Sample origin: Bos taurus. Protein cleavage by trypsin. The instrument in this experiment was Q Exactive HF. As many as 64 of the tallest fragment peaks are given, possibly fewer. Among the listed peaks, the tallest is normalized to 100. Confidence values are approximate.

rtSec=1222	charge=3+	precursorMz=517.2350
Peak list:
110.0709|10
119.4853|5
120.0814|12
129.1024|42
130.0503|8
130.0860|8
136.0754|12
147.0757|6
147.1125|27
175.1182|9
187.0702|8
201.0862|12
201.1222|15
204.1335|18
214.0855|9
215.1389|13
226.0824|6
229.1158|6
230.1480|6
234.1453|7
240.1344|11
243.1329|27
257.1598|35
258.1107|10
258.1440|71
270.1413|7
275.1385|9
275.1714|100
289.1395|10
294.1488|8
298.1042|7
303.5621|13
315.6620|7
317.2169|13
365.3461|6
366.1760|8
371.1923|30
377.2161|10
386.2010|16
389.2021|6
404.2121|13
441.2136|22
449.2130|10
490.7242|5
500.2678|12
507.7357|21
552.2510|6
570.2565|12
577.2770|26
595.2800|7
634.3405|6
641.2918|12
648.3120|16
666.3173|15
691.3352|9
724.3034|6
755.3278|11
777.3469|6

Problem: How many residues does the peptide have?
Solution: It contains 13 residues.

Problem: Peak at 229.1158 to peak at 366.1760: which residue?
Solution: gap=137.0602; residue=histidine (H); residue mass=137.0589

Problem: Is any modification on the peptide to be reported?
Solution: Yes, this peptide carries oxidation on M12.

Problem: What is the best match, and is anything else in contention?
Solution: EVHTQAENAEFM(+15.99)K
Match confidence: confident, 99%

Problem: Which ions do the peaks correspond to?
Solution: 110.0709 = immonium H, 120.0814 = immonium F, 129.1024 = y1-H2O, 130.0860 = y1-NH3, 147.1125 = y1, 201.1222 = a2, 229.1158 = b2, 230.1480 = y2-CH4SO, 289.1395 = b5-H2O²⁺, 294.1488 = y2, 366.1760 = b3, 377.2161 = y3-CH4SO, 441.2136 = y3, 449.2130 = b4-H2O, 490.7242 = b9²⁺, 552.2510 = y4-H2O, 570.2565 = y4, 577.2770 = b5-H2O, 595.2800 = b5, 641.2918 = y5, 648.3120 = b6-H2O, 666.3173 = b6, 691.3352 = y6-CH4SO, 755.3278 = y6, 777.3469 = b7-H2O

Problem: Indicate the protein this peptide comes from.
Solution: Heme oxygenase 1 (HMOX1, Q5E9F2), residues 24 to 36.

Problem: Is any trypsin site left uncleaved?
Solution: There are none.

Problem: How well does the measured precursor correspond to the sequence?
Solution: The error is -3.0 ppm, given a calculated m/z of 517.2366.

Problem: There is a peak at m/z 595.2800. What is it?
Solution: m/z 595.2800 = b5; the first 5 residues (EVHTQ), charge 1+.